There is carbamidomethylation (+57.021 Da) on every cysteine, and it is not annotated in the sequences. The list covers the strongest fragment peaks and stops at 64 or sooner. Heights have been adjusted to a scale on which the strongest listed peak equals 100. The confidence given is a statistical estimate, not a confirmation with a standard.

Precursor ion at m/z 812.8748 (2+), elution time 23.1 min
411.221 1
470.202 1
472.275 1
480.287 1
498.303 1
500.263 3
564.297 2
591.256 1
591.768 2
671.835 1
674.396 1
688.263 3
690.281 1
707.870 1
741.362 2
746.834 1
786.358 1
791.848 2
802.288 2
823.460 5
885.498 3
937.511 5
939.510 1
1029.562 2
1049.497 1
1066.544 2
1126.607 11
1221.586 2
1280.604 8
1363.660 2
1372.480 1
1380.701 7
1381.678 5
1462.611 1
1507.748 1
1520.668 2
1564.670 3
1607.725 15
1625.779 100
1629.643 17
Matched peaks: y4-H2O 480.287, y4 498.303, b5 688.263, b6 802.288, y7 823.460, y8 937.511, y9 1066.544, y11-NH3 1363.660, y11 1380.701
Peptide call: DEWQENPDIIHTK, probability 90%
Modified residues: none | Theoretical neutral mass: 1623.7529 Da | Species: Periconia digitata | Precursor neutral mass: 1623.735 Da | Order not shown by the fragments: D1-E2, W3-Q4, P7-I9, I10-K13

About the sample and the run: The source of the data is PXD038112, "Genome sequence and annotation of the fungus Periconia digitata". The sample was taken from Periconia digitata. Digestion: trypsin. Acquisition was done on timsTOF Pro.